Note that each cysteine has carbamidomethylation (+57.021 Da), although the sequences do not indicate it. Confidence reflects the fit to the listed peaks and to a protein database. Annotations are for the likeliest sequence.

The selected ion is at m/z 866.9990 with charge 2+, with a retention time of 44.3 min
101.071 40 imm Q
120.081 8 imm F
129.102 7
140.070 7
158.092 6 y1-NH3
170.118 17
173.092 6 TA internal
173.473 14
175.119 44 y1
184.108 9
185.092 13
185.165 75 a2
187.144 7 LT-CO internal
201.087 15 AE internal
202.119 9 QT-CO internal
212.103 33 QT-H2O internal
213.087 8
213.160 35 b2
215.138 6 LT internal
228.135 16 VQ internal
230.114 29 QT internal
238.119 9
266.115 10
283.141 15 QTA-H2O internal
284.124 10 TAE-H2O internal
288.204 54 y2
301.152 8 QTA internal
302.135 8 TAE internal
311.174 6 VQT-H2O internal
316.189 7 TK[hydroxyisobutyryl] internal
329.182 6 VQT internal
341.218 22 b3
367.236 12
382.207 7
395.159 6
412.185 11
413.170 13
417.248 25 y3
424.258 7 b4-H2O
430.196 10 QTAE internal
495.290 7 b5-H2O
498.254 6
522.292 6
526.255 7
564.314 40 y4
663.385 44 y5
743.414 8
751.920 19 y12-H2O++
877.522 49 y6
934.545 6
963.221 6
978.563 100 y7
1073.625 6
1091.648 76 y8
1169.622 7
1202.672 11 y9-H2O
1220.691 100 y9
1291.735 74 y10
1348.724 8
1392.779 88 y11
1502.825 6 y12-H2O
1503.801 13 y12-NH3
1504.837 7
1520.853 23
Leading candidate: LVQTAELTK[hydroxyisobutyryl]VFEIR
Confidence: highly likely
Modified residues: hydroxyisobutyrylation on K9
Calculated monoisotopic mass: 1731.9771 Da
Precursor mass error: +3.7 ppm
Share of listed intensity explained: 83%
Backbone bonds with an ion: 12 of 13
Residues whose order the peaks leave open: L1-V2

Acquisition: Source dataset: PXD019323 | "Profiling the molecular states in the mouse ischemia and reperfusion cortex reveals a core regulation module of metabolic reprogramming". Sampled organism(s): Mus musculus. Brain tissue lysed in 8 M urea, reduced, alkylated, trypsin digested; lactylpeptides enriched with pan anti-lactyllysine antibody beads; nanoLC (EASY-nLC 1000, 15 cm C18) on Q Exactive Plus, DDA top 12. Proteins were digested with trypsin. Instrument and fragmentation method: Q Exactive Plus, HCD.